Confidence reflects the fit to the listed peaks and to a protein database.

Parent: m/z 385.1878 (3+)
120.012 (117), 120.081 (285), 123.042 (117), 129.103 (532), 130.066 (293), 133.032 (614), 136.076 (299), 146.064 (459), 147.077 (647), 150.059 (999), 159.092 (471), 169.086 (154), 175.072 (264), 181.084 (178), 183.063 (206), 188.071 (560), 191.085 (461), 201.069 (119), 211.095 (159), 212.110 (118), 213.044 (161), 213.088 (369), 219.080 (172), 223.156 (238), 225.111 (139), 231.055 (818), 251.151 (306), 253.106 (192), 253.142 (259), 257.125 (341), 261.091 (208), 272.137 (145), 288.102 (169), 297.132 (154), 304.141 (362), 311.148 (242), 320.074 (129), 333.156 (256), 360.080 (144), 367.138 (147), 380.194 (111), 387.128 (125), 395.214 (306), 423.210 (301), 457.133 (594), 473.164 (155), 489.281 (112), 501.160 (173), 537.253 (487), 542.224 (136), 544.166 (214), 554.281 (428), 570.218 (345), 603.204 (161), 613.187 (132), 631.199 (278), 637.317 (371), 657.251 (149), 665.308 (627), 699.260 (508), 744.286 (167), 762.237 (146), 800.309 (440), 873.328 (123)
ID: REHNQLNGW
Confidence: 80%
Precursor neutral mass: 1152.542 Da
Peak assignments:
423.210,b3
212.110,b3++
537.253,b4
665.308,b5
333.156,b5++
395.214,a3
637.317,a5
159.092,immonium W

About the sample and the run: The sample originates from Homo sapiens. The sample: material: lung tumor tissue; clinical group: non-small cell lung carcinoma; extract: MHC class I immunoprecipitation (W6/32), eluted peptides. No protease was added before measurement. Run on orbitrap.